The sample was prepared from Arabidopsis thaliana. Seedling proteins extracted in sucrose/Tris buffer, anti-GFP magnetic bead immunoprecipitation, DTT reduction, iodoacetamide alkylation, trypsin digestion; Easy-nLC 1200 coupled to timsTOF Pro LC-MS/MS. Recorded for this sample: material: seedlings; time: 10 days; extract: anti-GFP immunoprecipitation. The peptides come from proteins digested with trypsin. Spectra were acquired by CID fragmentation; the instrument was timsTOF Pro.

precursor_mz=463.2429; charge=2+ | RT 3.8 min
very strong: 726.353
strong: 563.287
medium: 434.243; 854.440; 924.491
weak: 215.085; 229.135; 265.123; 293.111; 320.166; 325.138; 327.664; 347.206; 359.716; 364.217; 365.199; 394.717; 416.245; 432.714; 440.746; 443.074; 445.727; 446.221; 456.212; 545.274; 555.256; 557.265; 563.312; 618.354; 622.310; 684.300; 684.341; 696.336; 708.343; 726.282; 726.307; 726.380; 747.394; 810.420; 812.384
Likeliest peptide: AKYESTAR
Match confidence: firm
Precursor error: +5.1 ppm
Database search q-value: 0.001
Protein's organism: Arabidopsis thaliana
Measured neutral mass: 924.471 Da
Residues whose order the peaks leave open: A1-K2, T6-R8
Fragment annotation:
347.206 → y3
434.243 → y4
563.287 → y5
726.353 → y6
229.135 → y2-NH3
545.274 → y5-H2O
708.343 → y6-H2O